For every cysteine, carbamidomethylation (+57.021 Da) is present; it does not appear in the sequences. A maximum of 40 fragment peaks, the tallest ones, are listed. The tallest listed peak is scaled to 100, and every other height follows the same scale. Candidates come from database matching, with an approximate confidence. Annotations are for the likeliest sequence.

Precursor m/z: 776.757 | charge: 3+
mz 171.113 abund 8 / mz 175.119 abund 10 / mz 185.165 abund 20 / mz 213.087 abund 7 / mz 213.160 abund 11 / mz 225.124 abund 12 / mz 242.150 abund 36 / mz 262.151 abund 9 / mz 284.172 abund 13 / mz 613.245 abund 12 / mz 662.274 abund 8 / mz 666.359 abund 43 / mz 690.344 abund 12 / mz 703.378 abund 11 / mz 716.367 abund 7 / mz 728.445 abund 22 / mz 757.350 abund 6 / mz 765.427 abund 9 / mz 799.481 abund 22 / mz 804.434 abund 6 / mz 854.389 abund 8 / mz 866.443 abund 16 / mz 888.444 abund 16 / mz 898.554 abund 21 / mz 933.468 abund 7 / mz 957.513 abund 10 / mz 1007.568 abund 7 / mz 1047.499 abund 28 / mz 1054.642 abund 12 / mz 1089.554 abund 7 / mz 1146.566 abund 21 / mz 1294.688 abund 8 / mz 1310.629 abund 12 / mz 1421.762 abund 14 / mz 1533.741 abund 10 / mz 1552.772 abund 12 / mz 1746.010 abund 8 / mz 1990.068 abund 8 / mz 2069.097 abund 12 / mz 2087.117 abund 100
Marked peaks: 284.17 is y2 +HK, 666.36 is y6, 765.43 is y7 +V, 1007.57 is y9 +NK, 1746.01 is y16, 1990.07 is y18 +DE, 2087.12 is y19 +P, 242.15 is b2 +LQ, 854.39 is b8, 2069.10 is y19-18, 225.12 is b2-17, 171.11 is internal GL, 213.09 is internal PD, 613.25 is internal PDEGVD
Candidate peptides:
- LQPDEGVDIQILNKVPGLDHK (confidence 90%)
Theoretical neutral mass: 2327.2485 Da; Explained intensity: 45%; Bond coverage: 8 of 20; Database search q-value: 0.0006; Measured neutral mass: 2327.249 Da

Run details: In terms of species, the sample is from Enterobacter cloacae. Conditions of this sample: strain: ATCC 23355; material: cell lysate; extract: streptavidin enrichment of click-labelled proteins. The protein sample was treated with trypsin for digestion. MS used: Q Exactive Plus. Fragment m/z values are singly charged equivalents where a charge could be assigned, and as recorded otherwise.